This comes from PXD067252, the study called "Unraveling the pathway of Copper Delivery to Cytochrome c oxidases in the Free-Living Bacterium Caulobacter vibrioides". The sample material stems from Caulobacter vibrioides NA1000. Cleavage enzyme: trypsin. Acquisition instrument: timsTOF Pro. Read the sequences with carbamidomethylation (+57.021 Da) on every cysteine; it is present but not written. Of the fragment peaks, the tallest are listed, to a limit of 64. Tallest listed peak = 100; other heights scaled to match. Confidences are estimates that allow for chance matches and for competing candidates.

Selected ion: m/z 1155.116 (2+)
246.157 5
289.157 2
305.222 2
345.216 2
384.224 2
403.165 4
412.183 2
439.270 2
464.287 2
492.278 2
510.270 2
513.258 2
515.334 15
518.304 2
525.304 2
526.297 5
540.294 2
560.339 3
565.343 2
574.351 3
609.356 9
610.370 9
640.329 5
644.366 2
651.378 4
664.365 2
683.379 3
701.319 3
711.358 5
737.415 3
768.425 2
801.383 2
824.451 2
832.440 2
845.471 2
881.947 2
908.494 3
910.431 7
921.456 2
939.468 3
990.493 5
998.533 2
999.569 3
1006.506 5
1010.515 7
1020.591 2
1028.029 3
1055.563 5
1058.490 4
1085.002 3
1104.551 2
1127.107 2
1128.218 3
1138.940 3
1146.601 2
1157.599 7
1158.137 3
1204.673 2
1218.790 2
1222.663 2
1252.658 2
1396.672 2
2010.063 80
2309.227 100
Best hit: Q[+0.9840]AVPLVQSDAPLVGTGMEAVVAR - 90%
Modified residues: deamidation on Q1; Elemental formula: C100H169N27O33S; Theoretical neutral mass: 2308.2097 Da; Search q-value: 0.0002; Precursor neutral mass: 2308.217 Da; Residues the ladder does not order: Q1-V3, P4-V6, P11-V13, G14-T15, G16-M17, A19-V21, A22-R23
Assignments:
246.157 5 y2
289.157 2 unassigned
305.222 2 unassigned
345.216 2 unassigned
384.224 2 unassigned
403.165 4 unassigned
412.183 2 unassigned
439.270 2 unassigned
464.287 2 unassigned
492.278 2 b5-H2O
510.270 2 unassigned
513.258 2 unassigned
515.334 15 y5
518.304 2 unassigned
525.304 2 PLVQS internal
526.297 5 unassigned
540.294 2 unassigned
560.339 3 unassigned
565.343 2 unassigned
574.351 3 unassigned
609.356 9 b6
610.370 9 unassigned
640.329 5 PLVQSD internal
644.366 2 y6
651.378 4 unassigned
664.365 2 unassigned
683.379 3 unassigned
701.319 3 unassigned
711.358 5 unassigned
737.415 3 b7
768.425 2 unassigned
801.383 2 unassigned
824.451 2 b8
832.440 2 y8
845.471 2 unassigned
881.947 2 unassigned
908.494 3 unassigned
910.431 7 unassigned
921.456 2 b9-H2O
939.468 3 b9
990.493 5 y10
998.533 2 unassigned
999.569 3 unassigned
1006.506 5 unassigned
1010.515 7 b10
1020.591 2 unassigned
1028.029 3 unassigned
1055.563 5 unassigned
1058.490 4 unassigned
1085.002 3 unassigned
1104.551 2 unassigned
1127.107 2 unassigned
1128.218 3 unassigned
1138.940 3 unassigned
1146.601 2 prec-NH3²⁺
1157.599 7 unassigned
1158.137 3 unassigned
1204.673 2 unassigned
1218.790 2 unassigned
1222.663 2 unassigned
1252.658 2 unassigned
1396.672 2 unassigned
2010.063 80 y20
2309.227 100 unassigned